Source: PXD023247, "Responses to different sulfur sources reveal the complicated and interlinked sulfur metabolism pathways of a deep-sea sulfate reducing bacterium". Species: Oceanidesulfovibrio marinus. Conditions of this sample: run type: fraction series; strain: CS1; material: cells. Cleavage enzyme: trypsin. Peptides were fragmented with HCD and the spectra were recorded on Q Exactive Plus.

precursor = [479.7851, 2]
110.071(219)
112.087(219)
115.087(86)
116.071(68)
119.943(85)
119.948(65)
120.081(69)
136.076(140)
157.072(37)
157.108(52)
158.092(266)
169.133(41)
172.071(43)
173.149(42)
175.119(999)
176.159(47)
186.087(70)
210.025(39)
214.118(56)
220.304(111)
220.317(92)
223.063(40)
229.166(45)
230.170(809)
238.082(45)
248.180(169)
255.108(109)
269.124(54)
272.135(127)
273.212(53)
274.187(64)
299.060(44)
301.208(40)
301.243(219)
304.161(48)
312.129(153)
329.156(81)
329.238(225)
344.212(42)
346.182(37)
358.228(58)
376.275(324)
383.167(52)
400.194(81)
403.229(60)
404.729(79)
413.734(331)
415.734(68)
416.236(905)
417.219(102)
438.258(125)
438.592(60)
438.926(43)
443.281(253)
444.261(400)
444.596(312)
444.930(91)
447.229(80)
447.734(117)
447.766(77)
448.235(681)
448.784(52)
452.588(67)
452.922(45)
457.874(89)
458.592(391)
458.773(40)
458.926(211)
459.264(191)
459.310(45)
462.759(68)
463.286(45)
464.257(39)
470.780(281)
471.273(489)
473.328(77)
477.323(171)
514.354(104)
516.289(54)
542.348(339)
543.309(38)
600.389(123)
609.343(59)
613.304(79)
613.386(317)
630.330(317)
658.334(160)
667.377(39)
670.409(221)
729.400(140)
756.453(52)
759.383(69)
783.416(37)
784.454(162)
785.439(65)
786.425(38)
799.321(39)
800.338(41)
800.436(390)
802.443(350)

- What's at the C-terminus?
  Arginine, R.

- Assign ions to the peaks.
  imm(R-NH3) 112.087, y1-H2O 157.108, y1-NH3 158.092, y1 175.119, cleaved tag 230.170, y2-NH3 272.135, a1 301.243, y3-NH3 329.156, b1 329.238, y3 346.182, y4-NH3 400.194, y4 417.219, b2 443.281, prec-H2O++ 470.780, prec-NH3++ 471.273, a3 514.354, y5 516.289, b3 542.348, y6-NH3 613.304, b4 613.386, y6 630.330, b5 670.409, a6 756.453, b6 784.454

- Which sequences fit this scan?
  [TMT6plex]-VNVAGNR (prob. 99%)

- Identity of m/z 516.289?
  m/z 516.289 corresponds to y5, i.e. the last 5 residues (VAGNR), charge 1+.